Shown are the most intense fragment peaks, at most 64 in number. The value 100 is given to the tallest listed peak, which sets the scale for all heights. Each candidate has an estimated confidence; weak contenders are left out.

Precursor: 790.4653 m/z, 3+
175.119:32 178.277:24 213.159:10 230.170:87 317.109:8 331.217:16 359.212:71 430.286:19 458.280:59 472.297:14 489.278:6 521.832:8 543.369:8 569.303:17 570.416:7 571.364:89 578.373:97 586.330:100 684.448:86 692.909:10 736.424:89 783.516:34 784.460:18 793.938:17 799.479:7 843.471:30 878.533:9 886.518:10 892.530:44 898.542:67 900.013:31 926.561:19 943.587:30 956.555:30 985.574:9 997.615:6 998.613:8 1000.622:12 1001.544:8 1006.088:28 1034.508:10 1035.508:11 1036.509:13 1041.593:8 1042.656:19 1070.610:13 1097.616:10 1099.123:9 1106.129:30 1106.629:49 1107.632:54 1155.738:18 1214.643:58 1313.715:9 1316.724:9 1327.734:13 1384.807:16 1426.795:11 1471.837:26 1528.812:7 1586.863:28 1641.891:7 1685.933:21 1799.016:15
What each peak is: 175.119 [y1 +R]; 489.278 [y5]; 586.330 [y6 +P]; 943.587 [y7 +K(+229.16)]; 472.297 [y7(2+)]; 1042.656 [y8 +V]; 521.832 [y8(2+)]; 1155.738 [y9 +L]; 578.373 [y9(2+)]; 1384.807 [y12 +GGD]; 692.909 [y12(2+)]; 1471.837 [y13 +S]; 736.424 [y13(2+)]; 898.542 [b5]; 985.574 [b6 +S]; 1214.643 [b9 +GGD]; 1327.734 [b10 +L]; 1426.795 [b11 +V]; 892.530 [b12(2+) +K(+229.16)]; 1041.593 [b16(2+)]; 569.303 [y6-NH3]; 926.561 [y7-NH3]; 784.460 [prec-H2O(3+)]; 213.159 [internal LV]; 317.109 [internal SGGD]; 570.416 [internal LVK(+229.16)]; 230.170 [whole tag]
Interpretation: (+229.16)-VK(+100.02)LVESGGDLVK(+229.16)PGGSLR
Posterior probability: 0.40
Runners-up: (+229.16)-VK(+100.02)LVESGGDLVK(+229.16)PGGSIR (confidence 0.40); (+229.16)-K(+100.02)VLVESGGDLVK(+229.16)PGGSLR (confidence 0.05)

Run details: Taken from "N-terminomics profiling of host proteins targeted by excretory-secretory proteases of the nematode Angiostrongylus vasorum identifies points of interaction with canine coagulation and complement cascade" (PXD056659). The study's record names Canis lupus familiaris and Angiostrongylus vasorum. Experimental condition: material: serum; health: healthy; tmt channels: Angiostrongylus vasorum ESP-treated and PBS control, 5 dogs each; extract: post-polymer N-terminal peptides (TAILS). The protease used was trypsin. Run on Orbitrap Fusion Lumos, fragmented with HCD.